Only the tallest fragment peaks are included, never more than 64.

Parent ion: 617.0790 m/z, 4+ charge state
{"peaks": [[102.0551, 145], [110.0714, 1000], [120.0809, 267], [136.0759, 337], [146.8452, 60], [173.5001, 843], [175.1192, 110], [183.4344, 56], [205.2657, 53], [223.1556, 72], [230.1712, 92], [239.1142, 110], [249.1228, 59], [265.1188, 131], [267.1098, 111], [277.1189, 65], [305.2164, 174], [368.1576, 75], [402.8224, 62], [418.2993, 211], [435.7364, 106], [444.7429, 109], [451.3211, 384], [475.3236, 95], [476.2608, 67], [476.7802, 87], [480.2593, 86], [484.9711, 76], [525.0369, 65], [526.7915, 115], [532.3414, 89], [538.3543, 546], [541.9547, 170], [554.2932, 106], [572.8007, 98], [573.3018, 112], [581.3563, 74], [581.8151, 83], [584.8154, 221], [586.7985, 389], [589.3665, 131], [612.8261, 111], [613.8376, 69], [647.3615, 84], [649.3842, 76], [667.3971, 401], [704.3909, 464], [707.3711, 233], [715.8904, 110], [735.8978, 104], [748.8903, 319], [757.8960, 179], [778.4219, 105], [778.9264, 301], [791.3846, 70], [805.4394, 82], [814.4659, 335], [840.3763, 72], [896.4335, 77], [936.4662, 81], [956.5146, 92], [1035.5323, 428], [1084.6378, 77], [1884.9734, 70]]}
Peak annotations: 451.3211 y1 +K[TMTpro] | 538.3543 y2 +S | 667.3971 y3 +E | 814.4659 y4 +F | 476.2608 y5++ +H | 526.7915 y6++ +T | 647.3615 y8++ +IQ | 715.8904 y9++ +H | 554.2932 y11+++ +TE | 418.2993 b1 +[TMTpro]-I | 475.3236 b2 +G | 532.3414 b3 +G | 589.3665 b4 +G | 704.3909 b5 +D | 805.4394 b6 +T | 1035.5323 b8 +TE | 586.7985 b9++ +H | 707.3711 b11++ +IQ | 757.8960 b12++ +T | 649.3842 y3-H2O | 581.8151 y7-H2O++ | 748.8903 b12-H2O++ | 612.8261 precursor-NH3++++ | 239.1142 int(TH) | 249.1228 int(FE-CO) | 267.1098 int(EH) | 277.1189 int(FE) | 368.1576 int(TEH) | 480.2593 int(HIQT) | 102.0551 immonium E | 110.0714 immonium H | 120.0809 immonium F | 305.2164 whole tag
Leading candidate: [TMTpro]-IGGGDTTEHIQTHFESK[TMTpro], probability 70% / [TMTpro]-LGGGDTTEHIQTHFESK[TMTpro], probability 25%
The I/L forms fit the peaks equally well.

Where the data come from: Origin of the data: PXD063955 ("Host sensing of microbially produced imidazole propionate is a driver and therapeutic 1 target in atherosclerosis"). Sample species: Mus musculus. enzyme=trypsin. Mass spectrometer: Orbitrap Fusion. Fragmentation method: HCD.